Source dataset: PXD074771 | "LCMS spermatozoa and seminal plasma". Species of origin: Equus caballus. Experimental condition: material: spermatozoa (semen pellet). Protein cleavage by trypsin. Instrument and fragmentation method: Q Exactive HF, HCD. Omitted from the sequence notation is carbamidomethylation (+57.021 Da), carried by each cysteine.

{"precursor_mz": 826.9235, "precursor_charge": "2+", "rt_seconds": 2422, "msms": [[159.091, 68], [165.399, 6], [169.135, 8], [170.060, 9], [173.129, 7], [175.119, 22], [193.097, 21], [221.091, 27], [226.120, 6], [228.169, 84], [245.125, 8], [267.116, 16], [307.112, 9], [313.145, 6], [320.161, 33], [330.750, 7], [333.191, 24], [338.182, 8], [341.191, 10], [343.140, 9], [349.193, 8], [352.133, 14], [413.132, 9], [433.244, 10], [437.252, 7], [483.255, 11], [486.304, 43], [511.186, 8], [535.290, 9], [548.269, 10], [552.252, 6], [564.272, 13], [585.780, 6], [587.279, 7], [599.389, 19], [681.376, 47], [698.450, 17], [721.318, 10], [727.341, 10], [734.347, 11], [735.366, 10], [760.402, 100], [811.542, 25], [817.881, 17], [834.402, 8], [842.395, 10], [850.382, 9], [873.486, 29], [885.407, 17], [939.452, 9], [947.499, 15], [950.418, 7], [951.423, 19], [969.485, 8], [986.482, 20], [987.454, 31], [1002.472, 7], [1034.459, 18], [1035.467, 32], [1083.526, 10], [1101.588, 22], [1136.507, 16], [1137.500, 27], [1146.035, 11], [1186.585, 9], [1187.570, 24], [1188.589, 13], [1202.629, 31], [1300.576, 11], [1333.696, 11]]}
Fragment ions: 349.19 y3 +AMK | 535.29 y5 +SV | 760.40 y7 +PQ | 873.49 y8 +I | 437.25 y8++ | 1101.59 y10 +DI | 1202.63 y11 +T | 1333.70 y12 +M | 320.16 b3 +GVY | 552.25 b5 +MT | 1187.57 b11-H2O | 483.26 int PQSVA | 511.19 int YMTD
Interpretation: GVYMTDIIPQSVAMK
Estimated confidence: very strong, 98%
PTMs: none
Chemical formula: C73H121N17O22S2
Calculated mass: 1651.8314 Da
Share of listed intensity explained: 24%
Backbone bonds with an ion: 7 of 14
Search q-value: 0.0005
Protein match: Na(+)/H(+) exchange regulatory cofactor NHE-RF3 (PDZK1, F6ZYG3)
Location: 184-198
Organism: Equus caballus
Neutral mass: 1651.832 Da
Another precursor seems to contribute: GYMYWTDWDTNAK/2 at m/z 825.85, with 221.09 b2 | 352.13 b3 | 433.24 y4 | 548.27 y5 | 734.35 y6 | 950.42 y8 | 1136.51 y9